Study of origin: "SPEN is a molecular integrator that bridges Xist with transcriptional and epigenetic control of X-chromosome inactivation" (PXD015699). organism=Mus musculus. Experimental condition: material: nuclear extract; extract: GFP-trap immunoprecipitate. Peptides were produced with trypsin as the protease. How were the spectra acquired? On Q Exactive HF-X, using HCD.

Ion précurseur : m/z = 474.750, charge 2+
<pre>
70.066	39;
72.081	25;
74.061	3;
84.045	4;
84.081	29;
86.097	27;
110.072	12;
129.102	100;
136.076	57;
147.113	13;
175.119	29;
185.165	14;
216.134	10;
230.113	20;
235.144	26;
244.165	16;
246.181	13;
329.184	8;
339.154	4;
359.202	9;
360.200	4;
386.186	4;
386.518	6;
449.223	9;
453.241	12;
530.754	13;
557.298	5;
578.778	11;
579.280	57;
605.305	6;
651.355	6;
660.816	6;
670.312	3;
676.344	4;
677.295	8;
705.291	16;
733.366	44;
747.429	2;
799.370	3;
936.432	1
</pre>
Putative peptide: SKGAGEMLR
ID confidence: 0.98
Close rivals: -
Monoisotopic mass: 947.4859 Da | Backbone bonds with an ion: 4 of 8 | Precursor neutral mass: 947.485 Da | Stretches of unproven order: S1-K2, G5-L8
Assigned peaks: 84.045 [imm(E-H2O)] | 84.081 [imm(K-NH3)] | 86.097 [imm(L/I)] | 175.119 [y1] | 216.134 [b2] | 605.305 [y5] | 676.344 [y6] | 733.366 [y7]